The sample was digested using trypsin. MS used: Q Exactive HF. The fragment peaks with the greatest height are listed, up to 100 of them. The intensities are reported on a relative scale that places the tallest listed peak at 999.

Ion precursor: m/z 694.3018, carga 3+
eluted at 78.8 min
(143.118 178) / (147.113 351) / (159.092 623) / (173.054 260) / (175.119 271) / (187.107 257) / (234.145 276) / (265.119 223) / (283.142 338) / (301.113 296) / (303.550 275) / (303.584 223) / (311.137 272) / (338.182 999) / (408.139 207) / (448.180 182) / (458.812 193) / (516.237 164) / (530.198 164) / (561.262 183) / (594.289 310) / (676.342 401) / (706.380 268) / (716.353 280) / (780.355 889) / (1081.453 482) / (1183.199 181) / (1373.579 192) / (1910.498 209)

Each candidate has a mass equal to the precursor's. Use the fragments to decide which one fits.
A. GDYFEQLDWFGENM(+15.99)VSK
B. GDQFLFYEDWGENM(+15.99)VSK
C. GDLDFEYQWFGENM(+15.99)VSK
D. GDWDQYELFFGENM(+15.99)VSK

Option: B; peptide: GDQFLFYEDWGENM(+15.99)VSK. The number of matched b and y ions is 5 for A, 10 for B, 5 for C and 5 for D.

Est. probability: 0.99
Annotated peaks: 147.113 is y1, 159.092 is imm. W, 173.054 is b2, 187.107 is internal-VS, 234.145 is y2, 283.142 is internal-FY-CO, 301.113 is b3, 311.137 is internal-FY, 408.139 is internal-YED, 448.180 is b4, 561.262 is b5, 594.289 is y5, 716.353 is y7-CH4SO, 780.355 is y7, 1081.453 is y9, 1373.579 is y11